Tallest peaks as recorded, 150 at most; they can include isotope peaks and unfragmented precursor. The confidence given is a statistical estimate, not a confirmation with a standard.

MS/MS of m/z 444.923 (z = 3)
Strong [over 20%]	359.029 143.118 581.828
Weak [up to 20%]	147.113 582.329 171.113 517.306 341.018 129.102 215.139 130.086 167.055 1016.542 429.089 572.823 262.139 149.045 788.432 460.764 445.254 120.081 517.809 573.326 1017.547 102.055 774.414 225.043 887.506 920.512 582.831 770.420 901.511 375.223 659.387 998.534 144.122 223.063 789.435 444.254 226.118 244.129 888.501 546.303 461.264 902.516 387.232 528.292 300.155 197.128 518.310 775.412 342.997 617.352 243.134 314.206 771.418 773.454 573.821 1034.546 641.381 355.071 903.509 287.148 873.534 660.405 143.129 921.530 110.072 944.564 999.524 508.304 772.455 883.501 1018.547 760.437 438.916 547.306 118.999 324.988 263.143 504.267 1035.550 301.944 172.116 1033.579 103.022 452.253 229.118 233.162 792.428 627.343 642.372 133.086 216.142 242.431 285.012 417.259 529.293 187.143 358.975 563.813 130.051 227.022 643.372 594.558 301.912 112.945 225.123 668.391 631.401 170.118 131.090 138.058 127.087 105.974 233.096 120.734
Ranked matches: {"GLELFRLELDK": "99%"}
PTMs: none
Chemical formula: C61H101N15O18
Theoretical neutral mass: 1331.7449 Da
Matched intensity: 51%
Bonds covered: 9 of 10
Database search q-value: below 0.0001
Residues the ladder does not order: G1-L2
Annotation: 102.055 imm E, 120.081 imm F, 129.102 y1-H2O, 130.086 y1-NH3, 131.090 y1-NH3 isotope, 143.118 a2, 144.122 a2 isotope, 147.113 y1, 171.113 b2, 172.116 b2 isotope, 215.139 internal LE-CO, 216.142 internal LE-CO isotope, 225.123 internal LE-H2O, 229.118 internal LD, 243.134 internal LE, 244.129 y2-H2O, 262.139 y2, 263.143 y2 isotope, 300.155 b3, 375.223 y3, 387.232 y6++, 417.259 internal LFR, 438.916 precursor-H2O+++, 452.253 y7-NH3++, 460.764 y7++, 461.264 y7++ isotope, 504.267 y4, 508.304 y8-H2O++, 517.306 y8++, 517.809 y8++ isotope, 518.310 y8++ 2nd isotope, 546.303 internal ELFR, 547.306 internal ELFR isotope, 572.823 y9-H2O++, 573.326 y9-H2O++ isotope, 581.828 y9++, 582.329 y9++ isotope, 582.831 y9++ 2nd isotope, 617.352 y5, 773.454 y6, 920.512 y7

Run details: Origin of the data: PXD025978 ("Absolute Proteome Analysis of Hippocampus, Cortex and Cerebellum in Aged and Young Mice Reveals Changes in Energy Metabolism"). Organism(s): Mus musculus. The sample: strain: C57BL/10J; extract: SDS lysate, MED FASP LysC and trypsin digest. Protein digestion was performed with trypsin. Spectra were acquired by HCD fragmentation; the instrument was Q Exactive HF.